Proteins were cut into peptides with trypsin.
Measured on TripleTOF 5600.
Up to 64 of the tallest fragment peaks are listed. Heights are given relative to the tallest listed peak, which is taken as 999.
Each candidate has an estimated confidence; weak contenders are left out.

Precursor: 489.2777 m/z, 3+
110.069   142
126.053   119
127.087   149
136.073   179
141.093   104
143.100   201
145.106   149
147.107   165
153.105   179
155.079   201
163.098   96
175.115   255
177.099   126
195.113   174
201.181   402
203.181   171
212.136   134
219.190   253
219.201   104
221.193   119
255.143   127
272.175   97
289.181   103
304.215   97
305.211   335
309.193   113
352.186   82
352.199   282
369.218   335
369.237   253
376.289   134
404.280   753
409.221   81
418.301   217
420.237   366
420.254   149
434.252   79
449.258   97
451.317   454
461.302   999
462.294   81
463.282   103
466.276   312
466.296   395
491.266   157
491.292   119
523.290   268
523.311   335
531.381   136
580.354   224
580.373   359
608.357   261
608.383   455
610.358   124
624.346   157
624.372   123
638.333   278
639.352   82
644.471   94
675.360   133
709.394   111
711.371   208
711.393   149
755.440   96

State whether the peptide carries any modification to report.
Yes, an iTRAQ 8-plex tag on the N-terminus.

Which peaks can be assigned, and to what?
| m/z | ion |
|---|---|
| 272.18 | y2 |
| 369.22 | y3 |
| 466.28 | y4 |
| 523.29 | y5 |
| 624.35 | y6 |
| 711.37 | y7 |
| 404.28 | b1 |
| 461.30 | b2 |
| 755.44 | b4 |
| 255.14 | y2-NH3 |
| 352.20 | y3-NH3 |
| 449.26 | y4-NH3 |
| 376.29 | a1 |
| 580.37 | a3 |
| 305.21 | cleaved tag |

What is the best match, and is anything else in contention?
(+304.21)-VGFFSTGPPPR
Match confidence: firm

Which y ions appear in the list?
y2, y3, y4, y5, y6 and y7.